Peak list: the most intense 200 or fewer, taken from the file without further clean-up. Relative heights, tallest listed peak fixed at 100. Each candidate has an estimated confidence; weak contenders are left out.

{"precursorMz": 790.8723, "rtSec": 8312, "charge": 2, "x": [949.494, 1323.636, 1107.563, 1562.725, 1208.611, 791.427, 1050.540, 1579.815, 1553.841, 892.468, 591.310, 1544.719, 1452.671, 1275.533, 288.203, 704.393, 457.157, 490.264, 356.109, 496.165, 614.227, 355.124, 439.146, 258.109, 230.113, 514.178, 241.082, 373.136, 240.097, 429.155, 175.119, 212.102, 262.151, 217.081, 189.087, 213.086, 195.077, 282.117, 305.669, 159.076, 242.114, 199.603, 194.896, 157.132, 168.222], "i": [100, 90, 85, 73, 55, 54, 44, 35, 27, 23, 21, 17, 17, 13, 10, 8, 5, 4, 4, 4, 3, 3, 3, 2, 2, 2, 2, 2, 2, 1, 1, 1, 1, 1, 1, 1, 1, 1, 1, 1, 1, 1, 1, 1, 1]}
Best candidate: QEDTGTGTSITSDLR
Estimated confidence: firm, 99%
Could also be: none in contention
PTMs: none
Calculated monoisotopic mass: 1579.7326 Da
Mass error: -1.6 ppm
Explained intensity: 69%
Protein match: CG-1 domain-containing protein (LOC112281896, A0A2K1KMA2)
Protein positions: 568-582
Species: Physcomitrium patens
Measured neutral mass: 1579.730 Da
Stretches of unproven order: T8-S9, S12-D13
Explained peaks: {"159.08": "internal TG", "175.12": "y1", "189.09": "internal TS", "217.08": "internal DT", "230.11": "a2", "240.10": "b2-H2O", "241.08": "b2-NH3", "258.11": "b2", "288.20": "y2", "355.12": "b3-H2O", "356.11": "b3-NH3", "373.14": "b3", "457.16": "b4-NH3", "490.26": "y4", "514.18": "b5-NH3", "591.31": "y5", "704.39": "y6", "892.47": "y8", "949.49": "y9", "1050.54": "y10", "1107.56": "y11", "1208.61": "y12", "1275.53": "b13-H2O", "1323.64": "y13", "1452.67": "y14"}

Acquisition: Biological source: Physcomitrium patens. Proteins were subjected to digestion with trypsin. Measured on LTQ Orbitrap Velos.